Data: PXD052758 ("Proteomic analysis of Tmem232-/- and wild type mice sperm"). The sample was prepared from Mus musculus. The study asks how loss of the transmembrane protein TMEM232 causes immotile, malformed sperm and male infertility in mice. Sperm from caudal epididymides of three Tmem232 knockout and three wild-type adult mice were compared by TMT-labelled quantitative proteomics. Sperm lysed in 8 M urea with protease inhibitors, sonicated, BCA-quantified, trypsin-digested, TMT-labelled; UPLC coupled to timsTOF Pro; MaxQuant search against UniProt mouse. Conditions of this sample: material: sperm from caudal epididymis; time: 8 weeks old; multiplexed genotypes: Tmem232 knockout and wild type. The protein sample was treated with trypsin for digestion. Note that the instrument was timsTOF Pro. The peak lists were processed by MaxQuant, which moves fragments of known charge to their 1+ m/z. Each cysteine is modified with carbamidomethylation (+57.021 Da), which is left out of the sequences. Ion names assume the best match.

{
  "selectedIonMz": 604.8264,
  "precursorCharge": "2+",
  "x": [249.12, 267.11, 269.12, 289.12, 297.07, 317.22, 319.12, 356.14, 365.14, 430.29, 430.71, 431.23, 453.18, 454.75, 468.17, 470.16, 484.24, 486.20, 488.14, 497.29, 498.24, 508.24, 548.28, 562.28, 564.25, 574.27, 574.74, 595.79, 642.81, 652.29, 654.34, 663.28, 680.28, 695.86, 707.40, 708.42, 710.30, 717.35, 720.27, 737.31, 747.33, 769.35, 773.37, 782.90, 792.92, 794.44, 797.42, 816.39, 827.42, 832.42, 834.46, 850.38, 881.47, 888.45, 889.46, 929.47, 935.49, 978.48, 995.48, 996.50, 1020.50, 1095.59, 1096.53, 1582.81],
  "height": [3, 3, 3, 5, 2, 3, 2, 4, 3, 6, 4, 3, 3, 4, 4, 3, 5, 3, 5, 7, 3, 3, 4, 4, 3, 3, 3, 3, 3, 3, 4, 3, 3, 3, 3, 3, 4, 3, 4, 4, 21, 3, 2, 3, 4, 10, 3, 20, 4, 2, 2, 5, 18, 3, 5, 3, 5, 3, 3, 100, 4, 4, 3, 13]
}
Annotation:
mz,ion
996.50,y9
881.47,y8
794.44,y7
430.29,y4
484.24,b5-18
548.28,y10^2+
365.14,internal SNY
978.48,y9-18
707.40,y6
317.22,y3
Possible identities: {"LVDSSNYLGIK": 0.99}
Molecular formula: C54H89N13O18; Calculated monoisotopic mass: 1207.6449 Da; Backbone bonds with an ion: 7 of 10; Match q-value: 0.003; Source protein: Collagen alpha-5(VI) chain (Col6a5, A6H584); Organism: Mus musculus; Termini: one end was not made by the enzyme; Order taken from the database: N6-Y7, G9-K11